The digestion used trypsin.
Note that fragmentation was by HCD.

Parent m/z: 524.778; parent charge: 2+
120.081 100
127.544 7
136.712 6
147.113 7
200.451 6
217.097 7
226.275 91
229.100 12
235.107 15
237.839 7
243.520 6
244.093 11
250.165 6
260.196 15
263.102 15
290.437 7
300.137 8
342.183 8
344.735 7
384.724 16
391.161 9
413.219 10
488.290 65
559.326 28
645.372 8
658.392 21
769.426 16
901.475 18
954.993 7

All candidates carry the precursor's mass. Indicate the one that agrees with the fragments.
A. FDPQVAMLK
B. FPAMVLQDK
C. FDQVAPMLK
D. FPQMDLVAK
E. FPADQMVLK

Answer: C

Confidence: confident, 99%
Assignments: {"147.113": "y1", "260.196": "y2", "488.290": "y4", "559.326": "y5", "658.392": "y6", "901.475": "y8", "263.102": "b2", "391.161": "b3", "769.426": "y7-NH3", "235.107": "a2", "229.100": "internal PM", "244.093": "internal DQ", "300.137": "internal APM", "342.183": "internal PML", "413.219": "internal APML", "120.081": "immonium F"}